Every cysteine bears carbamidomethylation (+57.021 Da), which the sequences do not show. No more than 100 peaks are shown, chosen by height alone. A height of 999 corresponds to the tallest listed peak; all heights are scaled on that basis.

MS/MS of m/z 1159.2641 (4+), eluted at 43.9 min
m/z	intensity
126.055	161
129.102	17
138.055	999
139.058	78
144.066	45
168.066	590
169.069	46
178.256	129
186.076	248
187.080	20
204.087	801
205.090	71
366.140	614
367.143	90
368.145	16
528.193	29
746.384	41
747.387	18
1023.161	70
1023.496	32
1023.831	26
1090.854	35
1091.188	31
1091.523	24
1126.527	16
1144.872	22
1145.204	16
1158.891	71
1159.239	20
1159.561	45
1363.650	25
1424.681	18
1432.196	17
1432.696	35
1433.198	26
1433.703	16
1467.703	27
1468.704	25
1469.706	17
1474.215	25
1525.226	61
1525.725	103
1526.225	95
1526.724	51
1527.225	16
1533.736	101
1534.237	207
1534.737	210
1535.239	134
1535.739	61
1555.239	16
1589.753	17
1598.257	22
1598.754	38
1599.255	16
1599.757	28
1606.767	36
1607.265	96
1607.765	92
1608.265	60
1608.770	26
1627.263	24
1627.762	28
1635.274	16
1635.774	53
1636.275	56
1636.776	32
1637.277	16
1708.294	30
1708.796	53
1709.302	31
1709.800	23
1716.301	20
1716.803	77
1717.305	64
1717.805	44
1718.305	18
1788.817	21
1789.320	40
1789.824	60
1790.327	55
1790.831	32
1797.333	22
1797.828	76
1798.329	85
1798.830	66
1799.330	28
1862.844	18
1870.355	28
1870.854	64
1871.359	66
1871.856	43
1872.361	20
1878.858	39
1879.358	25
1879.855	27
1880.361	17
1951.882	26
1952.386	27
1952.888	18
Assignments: y6 (746.384) | y9 +HQD (1126.527) | y12 +PIM (1467.703) | ox HexNAc fragment (138.055) | ox HexNAc fragment (144.066) | ox HexNAc-2H2O (168.066) | ox HexNAc-H2O (186.076) | ox HexNAc (204.087) | ox HexHexNAc (366.140) | ox Hex2HexNAc (528.193) | Y0++ (1432.196) | Y1++ (1533.736) | Y1+Fuc++ (1606.767) | Y2++ (1635.274) | Y2+Fuc++ (1708.294) | Y3++ (1716.301) | Y4++ (1797.333) | ox HexNAc fragment isotope (139.058) | ox HexNAc-2H2O isotope (169.069) | ox HexNAc-H2O isotope (187.080) | ox HexNAc isotope (205.090) | ox HexHexNAc isotope (367.143) | ox HexHexNAc 2nd isotope (368.145) | y6 isotope (747.387) | Y0++ isotope (1432.696) | Y0++ 2nd isotope (1433.198) | Y0++ 3rd isotope (1433.703) | y12 isotope (1468.704) | y12 2nd isotope (1469.706) | Y1++ isotope (1534.237) | Y1++ 2nd isotope (1534.737) | Y1++ 3rd isotope (1535.239) | Y1+Fuc++ isotope (1607.265) | Y1+Fuc++ 2nd isotope (1607.765) | Y1+Fuc++ 3rd isotope (1608.265) | Y2++ isotope (1635.774) | Y2++ 2nd isotope (1636.275) | Y2++ 3rd isotope (1636.776) | Y2+Fuc++ isotope (1708.796) | Y2+Fuc++ 2nd isotope (1709.302) | Y2+Fuc++ 3rd isotope (1709.800) | Y3++ isotope (1716.803) | Y3++ 2nd isotope (1717.305) | Y3++ 3rd isotope (1717.805) | Y4++ isotope (1797.828) | Y4++ 2nd isotope (1798.329) | Y4++ 3rd isotope (1798.830)
Proposed sequence: QFN(+1768.64)STFRSVSELPIMHQDWLNGKE isolated at M+2
Confidence: strong
Mods: an N-glycan of composition HexNAc4Hex5Fuc1 on N3
Molecular formula: C195H303N39O88S
Monoisotopic mass: 4631.0154 Da
Intensity explained: 73%
Bond coverage: 3 of 23
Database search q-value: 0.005
Stretches of unproven order: Q1-L12, P13-M15, H16-D18, W19-E24

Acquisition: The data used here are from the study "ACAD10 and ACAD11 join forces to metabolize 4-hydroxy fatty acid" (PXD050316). Derived from Homo sapiens. Recorded for this sample: material: cell lysate affinity pull-down; extract: anti-HA pull-down. Digestion of the proteins employed Glu-C. Measured on Orbitrap Fusion Lumos (HCD).